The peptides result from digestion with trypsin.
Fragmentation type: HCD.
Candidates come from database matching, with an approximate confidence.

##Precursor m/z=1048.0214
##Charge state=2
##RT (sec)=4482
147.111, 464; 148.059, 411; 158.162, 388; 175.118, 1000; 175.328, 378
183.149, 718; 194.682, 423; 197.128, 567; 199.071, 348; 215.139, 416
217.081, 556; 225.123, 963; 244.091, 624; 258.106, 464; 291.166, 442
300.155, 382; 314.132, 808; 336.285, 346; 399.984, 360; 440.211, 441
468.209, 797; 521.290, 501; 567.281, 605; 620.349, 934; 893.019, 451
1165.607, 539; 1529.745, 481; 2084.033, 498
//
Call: (-17.03)-QLENVSYLTSELDVFQAR (fairly high)
Theoretical neutral mass: 2094.0269 Da
Precursor mass error: +0.6 ppm
Bond coverage: 7 of 17
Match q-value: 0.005
Residues the ladder does not order: Q1-L2, E3-N4, S6-L8, T9-D13, F15-A17
What each peak is: y1+ 175.12, a2+ 197.13, b2+ 225.12, a4+ 440.21, b4+ 468.21, y4+ 521.29, b5+ 567.28, y5+ 620.35, y10+ 1165.61